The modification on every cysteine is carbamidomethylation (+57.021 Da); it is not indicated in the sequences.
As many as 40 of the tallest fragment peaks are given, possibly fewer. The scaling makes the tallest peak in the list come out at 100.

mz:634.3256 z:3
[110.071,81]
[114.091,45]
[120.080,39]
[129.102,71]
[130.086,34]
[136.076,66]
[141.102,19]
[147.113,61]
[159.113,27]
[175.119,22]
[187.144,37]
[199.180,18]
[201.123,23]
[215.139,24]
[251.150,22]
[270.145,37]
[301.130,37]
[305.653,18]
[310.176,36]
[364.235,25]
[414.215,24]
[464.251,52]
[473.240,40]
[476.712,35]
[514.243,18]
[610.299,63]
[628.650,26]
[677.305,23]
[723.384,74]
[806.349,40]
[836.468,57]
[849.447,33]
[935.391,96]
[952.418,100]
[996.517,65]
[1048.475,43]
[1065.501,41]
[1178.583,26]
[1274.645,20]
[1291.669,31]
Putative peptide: unknown

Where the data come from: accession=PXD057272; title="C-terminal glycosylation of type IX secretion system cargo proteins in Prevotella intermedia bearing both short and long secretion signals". Species: Prevotella intermedia ATCC 25611 = DSM 20706. Protein cleavage by trypsin. Instrument for these spectra: Orbitrap Fusion Lumos.